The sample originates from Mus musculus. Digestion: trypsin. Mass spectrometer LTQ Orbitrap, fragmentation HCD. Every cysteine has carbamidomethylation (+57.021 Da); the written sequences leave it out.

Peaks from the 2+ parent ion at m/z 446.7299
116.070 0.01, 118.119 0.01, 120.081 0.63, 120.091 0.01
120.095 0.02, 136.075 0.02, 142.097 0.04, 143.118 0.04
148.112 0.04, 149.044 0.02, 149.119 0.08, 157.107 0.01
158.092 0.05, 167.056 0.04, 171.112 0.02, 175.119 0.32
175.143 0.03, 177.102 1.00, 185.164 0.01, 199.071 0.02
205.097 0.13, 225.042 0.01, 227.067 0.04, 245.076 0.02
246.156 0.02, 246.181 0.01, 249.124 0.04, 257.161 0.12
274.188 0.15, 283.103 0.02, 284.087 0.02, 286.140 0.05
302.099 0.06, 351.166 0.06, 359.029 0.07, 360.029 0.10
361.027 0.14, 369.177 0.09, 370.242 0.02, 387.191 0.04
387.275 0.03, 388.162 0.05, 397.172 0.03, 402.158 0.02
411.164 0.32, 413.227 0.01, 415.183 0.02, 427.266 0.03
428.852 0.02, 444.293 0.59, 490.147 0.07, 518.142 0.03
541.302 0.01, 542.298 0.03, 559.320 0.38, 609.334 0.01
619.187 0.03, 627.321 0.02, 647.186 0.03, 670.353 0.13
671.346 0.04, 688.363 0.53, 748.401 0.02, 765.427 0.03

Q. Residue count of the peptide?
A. The peptide has 8 residues.

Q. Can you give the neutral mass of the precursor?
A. M = (m/z − 1.00728) × 2 = 891.445 Da.

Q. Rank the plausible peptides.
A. GFEDGIVR
Certainty: 0.99

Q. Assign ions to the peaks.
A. 177.102 = a2; 120.081 = imm. F; 444.293 = y4; 688.363 = y6; 559.320 = y5; 175.119 = y1; 274.188 = y2; 670.353 = y6-H2O; 205.097 = b2; 257.161 = y2-NH3; 302.099 = internal EDG; 286.140 = internal DGI; 158.092 = y1-NH3; 227.067 = internal ED-H2O; 143.118 = internal GI-CO; 387.275 = y3; 542.298 = y5-NH3; 427.266 = y4-NH3; 415.183 = internal EDGI; 284.087 = internal EDG-H2O; 370.242 = y3-NH3; 171.112 = internal GI; 245.076 = internal ED; 157.107 = y1-H2O

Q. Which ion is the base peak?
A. m/z 177.102: a2, the first 2 residues (GF), charge 1+, minus CO.

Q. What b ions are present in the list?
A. b2.

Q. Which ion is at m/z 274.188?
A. You are looking at y2 at m/z 274.188, which corresponds to the last 2 residues (VR), charge 1+.